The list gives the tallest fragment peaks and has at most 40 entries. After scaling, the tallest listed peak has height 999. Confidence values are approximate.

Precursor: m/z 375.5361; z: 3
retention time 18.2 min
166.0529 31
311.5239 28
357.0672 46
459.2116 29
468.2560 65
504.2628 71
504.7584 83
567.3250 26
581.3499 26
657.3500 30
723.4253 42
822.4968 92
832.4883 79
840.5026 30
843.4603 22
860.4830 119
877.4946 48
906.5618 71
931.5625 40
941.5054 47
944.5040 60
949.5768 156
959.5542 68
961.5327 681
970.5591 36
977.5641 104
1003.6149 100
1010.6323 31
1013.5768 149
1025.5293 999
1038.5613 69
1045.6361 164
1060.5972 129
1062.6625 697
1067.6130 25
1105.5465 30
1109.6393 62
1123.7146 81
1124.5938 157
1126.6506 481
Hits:
#1 VPRDVVRHM[+15.9949] - 90%
Mods: oxidation on M9; Formula: C47H81N17O13S; Theoretical neutral mass: 1123.5920 Da; Backbone bonds with an ion: 6 of 8; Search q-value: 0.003; Order not fixed by the main ion series: P2-D4
Peaks accounted for:
| m/z | ion |
|---|---|
| 1025.53 | y8 |
| 961.53 | y8-CH4SO |
| 1124.59 | parent |
| 822.50 | b7 |
| 504.76 | y8-NH3^2 |
| 504.26 | y8-H2O^2 |
| 959.55 | b8 |
| 468.26 | b4 |
| 723.43 | int. PRDVVR |
| 931.56 | a8 |
| 166.05 | y1 |
| 657.35 | y5 |
| 459.21 | y3 |
| 567.33 | b5 |

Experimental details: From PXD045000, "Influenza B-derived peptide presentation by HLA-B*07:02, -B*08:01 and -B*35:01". Species sampled: Homo sapiens. Sample conditions: strain: C1R.B*07:02; material: B-lymphoblastoid cells; genotype: transfected with HLA-B*07:02; treatment: uninfected; extract: HLA class I peptides immunopurified with W6/32 antibody; fraction: pool 9. Note that the peptides were measured with no protease digestion. The measurements were made on Q Exactive.